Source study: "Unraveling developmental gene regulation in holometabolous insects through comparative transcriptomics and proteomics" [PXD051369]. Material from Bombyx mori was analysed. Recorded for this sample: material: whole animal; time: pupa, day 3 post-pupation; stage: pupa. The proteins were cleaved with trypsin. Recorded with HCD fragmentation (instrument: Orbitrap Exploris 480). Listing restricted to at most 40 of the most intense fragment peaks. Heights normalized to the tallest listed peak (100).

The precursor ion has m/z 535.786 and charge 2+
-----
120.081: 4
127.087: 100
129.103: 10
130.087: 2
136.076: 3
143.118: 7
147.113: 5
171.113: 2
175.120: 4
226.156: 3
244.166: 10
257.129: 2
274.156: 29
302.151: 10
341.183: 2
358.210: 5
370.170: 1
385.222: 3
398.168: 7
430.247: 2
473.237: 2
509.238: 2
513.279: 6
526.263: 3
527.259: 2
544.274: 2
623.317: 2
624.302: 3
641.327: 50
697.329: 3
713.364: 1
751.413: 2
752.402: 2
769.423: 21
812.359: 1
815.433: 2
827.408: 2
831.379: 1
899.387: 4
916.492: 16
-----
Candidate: (cam)-PFKPADNPK
Match confidence: favoured, 80%
Next best: anything else (outside chance, 20%)
Neutral mass: 1069.557 Da
Peak labels: 120.081 = Imm-F, 127.087 = a1, 129.103 = y1-H2O, 130.087 = y1-NH3, 147.113 = y1, 226.156 = y2-H2O, 244.166 = y2, 274.156 = a2, 302.151 = b2, 341.183 = y3-NH3, 358.210 = y3, 398.168 = internal PADN, 430.247 = b3, 473.237 = y4, 526.263 = y5-H2O, 544.274 = y5, 623.317 = y6-H2O, 624.302 = y6-NH3, 641.327 = y6, 713.364 = b6, 751.413 = y7-H2O, 752.402 = y7-NH3, 769.423 = y7, 827.408 = b7, 916.492 = y8